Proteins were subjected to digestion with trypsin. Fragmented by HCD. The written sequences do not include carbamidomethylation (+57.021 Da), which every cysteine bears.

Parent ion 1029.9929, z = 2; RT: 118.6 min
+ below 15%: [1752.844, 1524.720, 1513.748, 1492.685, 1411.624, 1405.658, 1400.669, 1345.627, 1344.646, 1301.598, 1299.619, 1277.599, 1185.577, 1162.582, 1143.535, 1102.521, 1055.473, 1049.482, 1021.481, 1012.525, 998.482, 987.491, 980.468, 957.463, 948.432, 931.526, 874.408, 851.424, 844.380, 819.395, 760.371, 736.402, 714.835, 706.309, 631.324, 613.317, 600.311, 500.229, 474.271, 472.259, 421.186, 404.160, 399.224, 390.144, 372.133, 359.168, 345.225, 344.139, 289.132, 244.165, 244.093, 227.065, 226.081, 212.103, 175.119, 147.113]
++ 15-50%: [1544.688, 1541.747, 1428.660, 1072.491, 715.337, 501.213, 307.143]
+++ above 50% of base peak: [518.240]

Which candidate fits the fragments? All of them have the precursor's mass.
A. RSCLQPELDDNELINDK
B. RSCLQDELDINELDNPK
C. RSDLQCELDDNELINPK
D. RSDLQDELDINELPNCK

Option D.

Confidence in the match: high, 99%
Labelled peaks: y4 518.240 | b13 1541.747 | b9 1072.491 | b12 1428.660 | y2 307.143 | b6 715.337 | y4-NH3 501.213 | y5 631.324 | a13 1513.748 | internal PNC 372.133 | b3 359.168 | b10 1185.577 | y8 987.491 | internal QD 244.093 | y3 421.186 | internal PN 212.103 | b11 1299.619 | b7 844.380 | y4-H2O 500.229 | b8 957.463 | a12 1400.669 | y7 874.408 | y3-NH3 404.160 | b13-NH3 1524.720 | parent-NH3++ 1021.481 | y11 1344.646 | b5 600.311 | b15 1752.844 | y2-H2O 289.132 | y6 760.371 | y1 147.113 | b12-NH3 1411.624 | b12++ 714.835 | y9 1102.521 | b16-NH3++ 948.432 | b9-NH3 1055.473